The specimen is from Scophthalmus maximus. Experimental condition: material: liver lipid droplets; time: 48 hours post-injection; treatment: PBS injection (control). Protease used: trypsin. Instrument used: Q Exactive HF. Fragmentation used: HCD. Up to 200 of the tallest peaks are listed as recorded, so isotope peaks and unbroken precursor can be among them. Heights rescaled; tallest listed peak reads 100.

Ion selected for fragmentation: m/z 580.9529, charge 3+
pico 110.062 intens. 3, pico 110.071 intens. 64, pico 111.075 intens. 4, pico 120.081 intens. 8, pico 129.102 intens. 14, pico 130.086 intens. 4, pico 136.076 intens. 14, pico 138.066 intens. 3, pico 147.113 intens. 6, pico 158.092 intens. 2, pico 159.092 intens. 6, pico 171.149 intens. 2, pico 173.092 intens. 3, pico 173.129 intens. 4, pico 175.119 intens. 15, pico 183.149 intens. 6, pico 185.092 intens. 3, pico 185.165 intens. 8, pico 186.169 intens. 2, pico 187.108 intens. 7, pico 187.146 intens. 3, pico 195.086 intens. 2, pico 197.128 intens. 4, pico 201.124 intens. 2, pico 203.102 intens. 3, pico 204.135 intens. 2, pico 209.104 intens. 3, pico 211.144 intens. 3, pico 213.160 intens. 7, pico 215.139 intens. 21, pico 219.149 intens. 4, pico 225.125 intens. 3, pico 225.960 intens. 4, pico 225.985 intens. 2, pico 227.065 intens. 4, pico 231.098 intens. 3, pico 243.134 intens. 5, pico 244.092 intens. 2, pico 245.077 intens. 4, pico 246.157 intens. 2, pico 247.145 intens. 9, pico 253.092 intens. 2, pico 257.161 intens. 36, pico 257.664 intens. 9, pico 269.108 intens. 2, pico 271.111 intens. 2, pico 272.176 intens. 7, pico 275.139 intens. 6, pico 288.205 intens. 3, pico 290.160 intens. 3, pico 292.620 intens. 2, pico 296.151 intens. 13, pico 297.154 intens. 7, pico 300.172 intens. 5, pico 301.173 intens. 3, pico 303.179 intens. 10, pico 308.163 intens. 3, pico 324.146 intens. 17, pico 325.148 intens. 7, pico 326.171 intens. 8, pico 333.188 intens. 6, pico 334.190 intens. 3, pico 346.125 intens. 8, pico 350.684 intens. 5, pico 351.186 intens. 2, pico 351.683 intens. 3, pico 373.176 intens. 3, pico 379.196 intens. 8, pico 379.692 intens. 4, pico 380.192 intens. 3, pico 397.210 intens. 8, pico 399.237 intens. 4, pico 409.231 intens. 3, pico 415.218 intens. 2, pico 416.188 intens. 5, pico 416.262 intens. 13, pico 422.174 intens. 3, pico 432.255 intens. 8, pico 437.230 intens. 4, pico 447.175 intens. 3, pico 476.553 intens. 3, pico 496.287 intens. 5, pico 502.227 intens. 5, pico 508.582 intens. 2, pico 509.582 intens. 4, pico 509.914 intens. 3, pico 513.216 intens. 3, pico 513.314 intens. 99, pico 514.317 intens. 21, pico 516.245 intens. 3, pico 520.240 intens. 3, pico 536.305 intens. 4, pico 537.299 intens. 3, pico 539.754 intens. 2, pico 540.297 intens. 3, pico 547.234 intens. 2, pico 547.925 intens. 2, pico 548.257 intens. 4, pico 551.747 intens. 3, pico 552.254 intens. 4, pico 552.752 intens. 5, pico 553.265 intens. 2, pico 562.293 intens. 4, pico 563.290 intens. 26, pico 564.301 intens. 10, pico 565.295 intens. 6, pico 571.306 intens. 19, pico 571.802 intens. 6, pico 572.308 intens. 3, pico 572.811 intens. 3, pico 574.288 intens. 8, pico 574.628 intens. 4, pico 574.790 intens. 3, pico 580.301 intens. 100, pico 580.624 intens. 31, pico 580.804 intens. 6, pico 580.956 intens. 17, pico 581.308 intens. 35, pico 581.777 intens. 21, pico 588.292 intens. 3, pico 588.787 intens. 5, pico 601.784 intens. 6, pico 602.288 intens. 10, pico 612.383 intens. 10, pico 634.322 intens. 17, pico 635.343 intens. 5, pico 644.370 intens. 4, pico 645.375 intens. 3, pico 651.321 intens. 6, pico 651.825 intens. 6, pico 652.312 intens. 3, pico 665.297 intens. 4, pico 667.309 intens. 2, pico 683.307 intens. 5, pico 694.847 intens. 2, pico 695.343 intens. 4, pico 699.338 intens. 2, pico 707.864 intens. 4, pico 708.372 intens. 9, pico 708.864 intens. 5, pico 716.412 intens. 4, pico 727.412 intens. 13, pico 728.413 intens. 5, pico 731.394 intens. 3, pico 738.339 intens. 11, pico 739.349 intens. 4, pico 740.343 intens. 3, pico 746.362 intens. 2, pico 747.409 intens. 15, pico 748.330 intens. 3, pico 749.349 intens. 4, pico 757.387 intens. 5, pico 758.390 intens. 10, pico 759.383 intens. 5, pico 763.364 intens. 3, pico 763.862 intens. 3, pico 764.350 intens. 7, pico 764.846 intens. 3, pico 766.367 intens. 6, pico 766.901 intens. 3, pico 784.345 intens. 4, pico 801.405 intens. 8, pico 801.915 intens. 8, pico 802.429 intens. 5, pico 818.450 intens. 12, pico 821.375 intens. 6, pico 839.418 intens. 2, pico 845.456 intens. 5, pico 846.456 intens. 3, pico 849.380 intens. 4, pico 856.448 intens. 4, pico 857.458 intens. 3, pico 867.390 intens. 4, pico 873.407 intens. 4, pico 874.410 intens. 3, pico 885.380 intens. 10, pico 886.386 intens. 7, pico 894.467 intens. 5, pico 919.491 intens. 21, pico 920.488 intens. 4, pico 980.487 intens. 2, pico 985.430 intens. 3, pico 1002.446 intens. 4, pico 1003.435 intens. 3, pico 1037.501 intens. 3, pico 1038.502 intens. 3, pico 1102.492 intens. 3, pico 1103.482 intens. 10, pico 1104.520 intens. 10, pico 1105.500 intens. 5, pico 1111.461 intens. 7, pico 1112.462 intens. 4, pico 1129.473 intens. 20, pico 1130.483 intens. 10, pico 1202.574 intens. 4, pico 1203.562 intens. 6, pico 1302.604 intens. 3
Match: EDKFYTTEDVPLGAR
Est. probability: 99%
Other contenders: n/a
Monoisotopic mass: 1739.8366 Da; Cleavages seen: 13 of 14; Observed mass: 1739.837 Da; Stretches of unproven order: E1-D2
Labelled peaks:
ion	m/z
y1+	175.119
y2+	246.157
y3+	303.179
y4+	416.262
y5+	513.314
y5++	257.161
y6+	612.383
y7+	727.412
y8+	856.448
b2+	245.077
b3+	373.176
b4+	520.240
b5+	683.307
b6+	784.345
b9+	1129.473
y1-NH3+	158.092
y4-NH3+	399.237
y5-NH3+	496.287
y8-NH3+	839.418
b2-H2O+	227.065
b4-H2O+	502.227
b5-H2O+	665.297
b7-H2O+	867.390
b9-H2O+	1111.461
parent+++	580.956
TED internal	346.125
TTED internal	447.175
imm F	120.081
imm Y	136.076
y5++ iso1	257.664
y5+ iso1	514.317
y7+ iso1	728.413
y8+ iso1	857.458
b9-H2O+ iso1	1112.462
b9+ iso1	1130.483
Probable co-eluting peptide: EITALAPSTMK (2+), giving y1+ 147.113, b2+ 243.134, b4+ 415.218, y5+ 563.290, y6+ 634.322, y7+ 747.409, y8+ 818.450, y9+ 919.491